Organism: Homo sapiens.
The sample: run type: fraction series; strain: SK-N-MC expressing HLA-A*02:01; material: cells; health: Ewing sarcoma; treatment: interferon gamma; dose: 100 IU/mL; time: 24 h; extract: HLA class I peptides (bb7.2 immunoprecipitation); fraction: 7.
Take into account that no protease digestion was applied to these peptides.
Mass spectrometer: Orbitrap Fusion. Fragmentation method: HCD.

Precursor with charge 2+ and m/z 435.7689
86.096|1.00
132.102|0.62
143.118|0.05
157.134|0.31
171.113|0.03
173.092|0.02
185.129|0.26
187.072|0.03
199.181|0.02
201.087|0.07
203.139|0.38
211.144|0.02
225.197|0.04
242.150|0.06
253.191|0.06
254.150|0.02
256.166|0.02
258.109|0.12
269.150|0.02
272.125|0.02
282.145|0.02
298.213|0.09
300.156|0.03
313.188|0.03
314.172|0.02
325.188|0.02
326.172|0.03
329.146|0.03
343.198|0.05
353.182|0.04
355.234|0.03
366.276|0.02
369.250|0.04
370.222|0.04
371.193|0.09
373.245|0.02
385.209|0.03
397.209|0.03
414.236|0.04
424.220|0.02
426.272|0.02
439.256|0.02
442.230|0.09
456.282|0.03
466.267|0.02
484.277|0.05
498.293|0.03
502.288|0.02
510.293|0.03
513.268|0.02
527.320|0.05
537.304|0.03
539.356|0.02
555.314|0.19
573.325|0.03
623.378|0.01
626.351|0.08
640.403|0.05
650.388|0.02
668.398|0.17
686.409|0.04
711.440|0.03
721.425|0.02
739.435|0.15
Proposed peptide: ALIAEGIAL (prob. 99%)
Explained intensity: 82%; Taxon: Homo sapiens
Fragment matches:
86.096 → imm L/I
132.102 → y1
203.139 → y2
157.134 → a2
185.129 → b2
555.314 → b6
668.398 → b7
739.435 → b8
258.109 → internal AEG
371.193 → internal IAEG
298.213 → b3
201.087 → internal AE
242.150 → internal GIA
527.320 → a6
640.403 → a7
484.277 → y5-H2O
143.118 → internal GI-CO
686.409 → y7
369.250 → b4
573.325 → y6
498.293 → b5
537.304 → b6-H2O
187.072 → internal EG
711.440 → a8
171.113 → internal GI
355.234 → y4-H2O
300.156 → internal EGI
314.172 → internal IAE
373.245 → y4
282.145 → internal EGI-H2O
650.388 → b7-H2O
173.092 → internal AE-CO
721.425 → b8-H2O
502.288 → y5